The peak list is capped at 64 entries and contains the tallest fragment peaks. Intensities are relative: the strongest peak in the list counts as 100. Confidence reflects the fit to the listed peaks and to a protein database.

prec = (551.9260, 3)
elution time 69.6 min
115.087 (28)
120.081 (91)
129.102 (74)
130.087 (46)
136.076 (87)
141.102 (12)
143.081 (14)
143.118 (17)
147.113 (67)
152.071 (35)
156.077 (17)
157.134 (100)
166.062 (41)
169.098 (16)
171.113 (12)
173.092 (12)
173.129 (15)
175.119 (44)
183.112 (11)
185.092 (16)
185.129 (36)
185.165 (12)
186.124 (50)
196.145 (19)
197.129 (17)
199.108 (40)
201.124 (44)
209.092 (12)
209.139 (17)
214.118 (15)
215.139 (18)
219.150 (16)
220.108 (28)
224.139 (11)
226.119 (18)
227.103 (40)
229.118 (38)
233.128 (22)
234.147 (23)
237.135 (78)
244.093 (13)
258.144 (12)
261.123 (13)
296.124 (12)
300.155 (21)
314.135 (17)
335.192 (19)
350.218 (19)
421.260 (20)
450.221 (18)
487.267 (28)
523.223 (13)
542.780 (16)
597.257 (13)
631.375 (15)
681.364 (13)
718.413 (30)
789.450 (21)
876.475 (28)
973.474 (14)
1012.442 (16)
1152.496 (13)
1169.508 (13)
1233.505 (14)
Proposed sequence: ALVHPYFDNM(+15.99)DTSK - 99%
Chemical formula: C73H108N18O24S
Theoretical neutral mass: 1652.7505 Da
Precursor mass error: +3.5 ppm
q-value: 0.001
Protein: Cyclin-dependent kinase 1 (cdk-1, P34556)
Protein positions: 306-319
Precursor neutral mass: 1652.756 Da
Residues whose order the peaks leave open: A1-L2, V3-H4, P5-Y6, F7-N9
Assigned peaks: 120.081 [imm. F]; 129.102 [y1-H2O]; 130.087 [y1-NH3]; 136.076 [imm. Y]; 147.113 [y1]; 157.134 [a2]; 185.129 [b2]; 234.147 [y2]; 335.192 [y3]; 350.218 [internal-LVH]; 421.260 [b4]; 450.221 [y4]; 523.223 [internal-PYFD]; 597.257 [y5]; 681.364 [b6]; 1169.508 [y10-CH4SO]; 1233.505 [y10]

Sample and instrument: Organisms in this study: Caenorhabditis elegans and Homo sapiens. Proteins were cut into peptides with trypsin. These are HCD spectra acquired on Q Exactive HF.